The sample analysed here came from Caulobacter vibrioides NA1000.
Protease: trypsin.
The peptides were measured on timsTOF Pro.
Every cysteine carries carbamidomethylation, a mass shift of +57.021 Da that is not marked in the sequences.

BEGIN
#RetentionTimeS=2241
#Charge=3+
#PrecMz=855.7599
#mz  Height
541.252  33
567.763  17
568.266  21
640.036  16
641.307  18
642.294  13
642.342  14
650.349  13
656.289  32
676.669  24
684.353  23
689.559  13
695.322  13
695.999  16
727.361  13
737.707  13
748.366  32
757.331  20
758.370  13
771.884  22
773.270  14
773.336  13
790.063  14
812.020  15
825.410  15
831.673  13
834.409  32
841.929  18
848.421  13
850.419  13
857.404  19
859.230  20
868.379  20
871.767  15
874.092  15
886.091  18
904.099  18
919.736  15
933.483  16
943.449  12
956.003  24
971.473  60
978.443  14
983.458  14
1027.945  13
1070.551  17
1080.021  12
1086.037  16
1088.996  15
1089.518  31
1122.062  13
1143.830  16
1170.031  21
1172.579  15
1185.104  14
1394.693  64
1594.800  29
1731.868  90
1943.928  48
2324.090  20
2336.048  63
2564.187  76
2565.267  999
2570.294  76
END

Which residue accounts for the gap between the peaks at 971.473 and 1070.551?
The gap amounts to 99.078; the matching residue is valine (V) at residue mass 99.068.

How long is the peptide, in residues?
22 residues in total.

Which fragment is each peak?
[(541.252, "y5"), (567.763, "b9++"), (568.266, "b9++ isotope"), (641.307, "b10++"), (656.289, "y6"), (748.366, "b12++"), (757.331, "y7"), (834.409, "b7"), (848.421, "b14++"), (971.473, "y9"), (1070.551, "y10"), (1394.693, "b11"), (1594.800, "b13"), (1731.868, "y15"), (1943.928, "y17"), (2565.267, "precursor")]

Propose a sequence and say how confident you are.
* KQDIHPDYHFITVTLTDGSSYK - 99%

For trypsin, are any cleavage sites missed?
The chain stayed uncut after K1, which makes 1.

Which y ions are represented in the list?
y5, y6, y7, y9, y10, y15 and y17.

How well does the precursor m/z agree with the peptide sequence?
Error in ppm: +1.2 (calculated m/z 855.7588).

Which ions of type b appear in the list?
b7, b9, b10, b11, b12, b13 and b14.